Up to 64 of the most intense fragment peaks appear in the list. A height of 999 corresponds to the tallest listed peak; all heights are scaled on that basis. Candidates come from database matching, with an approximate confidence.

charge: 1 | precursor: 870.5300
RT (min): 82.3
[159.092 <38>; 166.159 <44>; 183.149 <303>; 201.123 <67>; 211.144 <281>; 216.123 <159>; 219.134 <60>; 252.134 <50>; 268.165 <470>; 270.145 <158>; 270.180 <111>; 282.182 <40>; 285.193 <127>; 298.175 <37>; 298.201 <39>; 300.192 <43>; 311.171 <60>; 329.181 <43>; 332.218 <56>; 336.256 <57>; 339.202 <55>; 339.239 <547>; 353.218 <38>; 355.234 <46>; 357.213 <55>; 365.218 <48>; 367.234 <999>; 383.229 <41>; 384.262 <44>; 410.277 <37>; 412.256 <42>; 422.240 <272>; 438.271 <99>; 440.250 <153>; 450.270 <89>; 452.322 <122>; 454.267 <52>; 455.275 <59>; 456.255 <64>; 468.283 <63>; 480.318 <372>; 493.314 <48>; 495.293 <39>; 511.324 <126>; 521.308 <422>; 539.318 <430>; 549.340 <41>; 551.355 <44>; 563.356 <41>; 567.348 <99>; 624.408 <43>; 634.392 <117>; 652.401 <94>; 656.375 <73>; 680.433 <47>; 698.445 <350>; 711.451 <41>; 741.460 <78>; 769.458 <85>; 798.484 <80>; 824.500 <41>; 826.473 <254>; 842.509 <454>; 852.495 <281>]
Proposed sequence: TAPIGVISL (almost certain, 99%)
Calculated mass: 869.5222 Da
Precursor error: +0.6 ppm
Share of listed intensity explained: 54%
Bond coverage: 6 of 8
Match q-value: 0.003
Source protein: Fatty acid hydroxylase domain-containing protein 2 (FAXDC2, Q96IV6)
Precursor neutral mass: 869.523 Da
Order not shown by the fragments: T1-A2, S8-L9
Fragment annotation:
[159.092 <38> (?); 166.159 <44> (?); 183.149 <303> (?); 201.123 <67> (y2-H2O+); 211.144 <281> (?); 216.123 <159> (?); 219.134 <60> (y2+); 252.134 <50> (?); 268.165 <470> (internal PIG); 270.145 <158> (b3+); 270.180 <111> (internal IGV); 282.182 <40> (internal API); 285.193 <127> (?); 298.175 <37> (?); 298.201 <39> (?); 300.192 <43> (internal VIS); 311.171 <60> (?); 329.181 <43> (?); 332.218 <56> (y3+); 336.256 <57> (?); 339.202 <55> (internal APIG); 339.239 <547> (?); 353.218 <38> (?); 355.234 <46> (a4+); 357.213 <55> (internal GVIS); 365.218 <48> (b4-H2O+); 367.234 <999> (internal PIGV); 383.229 <41> (b4+); 384.262 <44> (?); 410.277 <37> (?); 412.256 <42> (a5+); 422.240 <272> (b5-H2O+); 438.271 <99> (?); 440.250 <153> (b5+); 450.270 <89> (?); 452.322 <122> (?); 454.267 <52> (?); 455.275 <59> (?); 456.255 <64> (?); 468.283 <63> (?); 480.318 <372> (internal PIGVI); 493.314 <48> (?); 495.293 <39> (?); 511.324 <126> (a6+); 521.308 <422> (b6-H2O+); 539.318 <430> (b6+); 549.340 <41> (?); 551.355 <44> (?); 563.356 <41> (?); 567.348 <99> (internal PIGVIS); 624.408 <43> (a7+); 634.392 <117> (b7-H2O+); 652.401 <94> (b7+); 656.375 <73> (?); 680.433 <47> (y7-H2O+); 698.445 <350> (y7+); 711.451 <41> (?); 741.460 <78> (?); 769.458 <85> (?); 798.484 <80> (?); 824.500 <41> (?); 826.473 <254> (?); 842.509 <454> (?); 852.495 <281> (?)]

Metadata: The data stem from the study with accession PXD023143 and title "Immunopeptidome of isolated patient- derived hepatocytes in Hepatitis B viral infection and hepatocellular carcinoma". Organism of origin: Homo sapiens. The sample: extract: HLA-I bound peptides (immunoprecipitation). There was no protease digestion in this experiment. Which instrument and fragmentation? Orbitrap Fusion Lumos and HCD.